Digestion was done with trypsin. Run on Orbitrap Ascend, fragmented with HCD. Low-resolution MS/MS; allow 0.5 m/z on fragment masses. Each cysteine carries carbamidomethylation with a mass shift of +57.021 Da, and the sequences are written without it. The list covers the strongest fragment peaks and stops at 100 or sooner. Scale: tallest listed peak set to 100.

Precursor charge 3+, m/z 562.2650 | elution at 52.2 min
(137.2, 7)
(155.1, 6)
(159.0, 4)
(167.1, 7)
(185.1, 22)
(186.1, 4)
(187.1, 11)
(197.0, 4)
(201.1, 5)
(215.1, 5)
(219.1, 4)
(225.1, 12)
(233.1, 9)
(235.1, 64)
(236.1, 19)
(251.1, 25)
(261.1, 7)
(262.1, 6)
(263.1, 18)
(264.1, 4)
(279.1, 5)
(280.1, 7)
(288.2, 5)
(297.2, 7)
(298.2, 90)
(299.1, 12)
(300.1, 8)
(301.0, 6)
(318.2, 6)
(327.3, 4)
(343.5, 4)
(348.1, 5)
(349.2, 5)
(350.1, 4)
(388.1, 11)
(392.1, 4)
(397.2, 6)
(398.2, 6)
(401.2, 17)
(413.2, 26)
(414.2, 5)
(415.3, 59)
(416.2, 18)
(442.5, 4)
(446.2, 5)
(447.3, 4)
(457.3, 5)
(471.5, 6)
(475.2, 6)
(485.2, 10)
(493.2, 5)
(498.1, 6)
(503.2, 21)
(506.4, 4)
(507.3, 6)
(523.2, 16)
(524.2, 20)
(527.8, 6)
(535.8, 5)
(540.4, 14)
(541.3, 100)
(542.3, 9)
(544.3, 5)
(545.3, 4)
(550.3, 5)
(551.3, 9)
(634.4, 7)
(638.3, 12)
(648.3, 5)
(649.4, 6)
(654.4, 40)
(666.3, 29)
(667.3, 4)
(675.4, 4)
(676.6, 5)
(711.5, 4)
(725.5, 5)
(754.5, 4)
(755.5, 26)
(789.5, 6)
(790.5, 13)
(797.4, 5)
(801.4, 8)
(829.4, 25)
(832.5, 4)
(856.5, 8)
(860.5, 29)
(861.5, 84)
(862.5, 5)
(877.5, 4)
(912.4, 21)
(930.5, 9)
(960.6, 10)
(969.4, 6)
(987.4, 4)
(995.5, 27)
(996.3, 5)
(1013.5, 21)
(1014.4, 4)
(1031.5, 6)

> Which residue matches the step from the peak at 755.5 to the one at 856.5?
The spacing of 101.0 matches threonine (T), whose residue mass is 101.0.

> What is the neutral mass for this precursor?
1683.773 Da; that is (m/z − 1.00728) times 3.

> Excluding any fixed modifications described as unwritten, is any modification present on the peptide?
Yes, this peptide carries a heavy SILAC label on R13.

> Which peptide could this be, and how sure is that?
DYSHYYTTIQDLR(+10)
Match confidence: 99%

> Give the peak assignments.
541.3 y4, 298.2 y2, 415.3 b6++, 654.4 y5, 666.3 b5, 413.2 y3, 755.5 y6, 251.1 a2, 829.4 b6, 185.1 y1, 503.2 b4, 912.4 b7-H2O, 1013.5 b8-H2O, 524.2 y12+++ or y4-NH3, 638.3 a5, 485.2 b4-H2O, 542.3 y4 M+1, 930.5 b7, 856.5 y7, 261.1 b2-H2O, 1031.5 b8, 348.1 b3-H2O, 648.3 b5-H2O, 279.1 b2, 414.2 y3 M+1, 1014.4 b8-H2O M+1, 667.3 b5 M+1

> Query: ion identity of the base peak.
m/z 541.3, ion y4, the last 4 residues (QDLR), charge 1+.

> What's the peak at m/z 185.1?
That's y1 at m/z 185.1, in other words the last residue (R), charge 1+.